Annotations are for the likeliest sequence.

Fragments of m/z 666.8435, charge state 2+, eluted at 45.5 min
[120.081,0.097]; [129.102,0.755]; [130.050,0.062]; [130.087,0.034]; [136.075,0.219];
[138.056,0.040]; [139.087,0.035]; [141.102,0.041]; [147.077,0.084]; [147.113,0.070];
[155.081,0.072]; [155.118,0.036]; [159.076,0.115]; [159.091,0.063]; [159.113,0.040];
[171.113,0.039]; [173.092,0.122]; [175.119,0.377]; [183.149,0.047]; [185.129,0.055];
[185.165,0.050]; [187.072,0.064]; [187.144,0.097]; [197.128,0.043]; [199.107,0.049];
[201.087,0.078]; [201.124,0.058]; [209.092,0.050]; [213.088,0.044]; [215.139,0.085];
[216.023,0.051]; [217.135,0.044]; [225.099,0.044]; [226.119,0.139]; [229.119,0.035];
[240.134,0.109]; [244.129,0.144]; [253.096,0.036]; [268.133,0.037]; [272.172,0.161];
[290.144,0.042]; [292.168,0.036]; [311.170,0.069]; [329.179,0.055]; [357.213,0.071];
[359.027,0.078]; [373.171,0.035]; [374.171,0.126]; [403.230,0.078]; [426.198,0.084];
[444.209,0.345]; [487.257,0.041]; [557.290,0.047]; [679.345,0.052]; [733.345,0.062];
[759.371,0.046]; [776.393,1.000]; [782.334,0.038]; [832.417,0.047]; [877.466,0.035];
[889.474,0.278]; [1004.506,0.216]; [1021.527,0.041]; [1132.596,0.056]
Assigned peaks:
- y6, 776.393
- y1, 175.119
- b4, 444.209
- y7, 889.474
- y8, 1004.506
- internal-KD, 244.129
- internal-PFE, 374.171
- a2, 173.092
- imm(F), 120.081
- b4-H2O, 426.198
- b2, 201.087
- y3, 403.230
- internal-KDI, 357.213
- b3-H2O, 311.170
- internal-DI-CO, 201.124
- y9, 1132.596
- b3, 329.179
- y5, 679.345
- b5, 557.290
- y6-NH3, 759.371
- y2, 290.144
- internal-IPFE, 487.257
- internal-DI, 229.119
- internal-EKD, 373.171
Proposed sequence: AEKDIPFEIDR - confident
Mass error: +0.2 ppm
Cleavages seen: 8 of 10
Order not fixed by the main ion series: A1-E2, F7-E8

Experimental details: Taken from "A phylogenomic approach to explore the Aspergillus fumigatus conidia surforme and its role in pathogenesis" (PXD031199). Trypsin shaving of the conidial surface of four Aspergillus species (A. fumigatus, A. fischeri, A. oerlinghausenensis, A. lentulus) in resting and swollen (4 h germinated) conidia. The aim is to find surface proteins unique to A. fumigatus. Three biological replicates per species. Digest: trypsin. Instrument for these spectra: Q Exactive HF.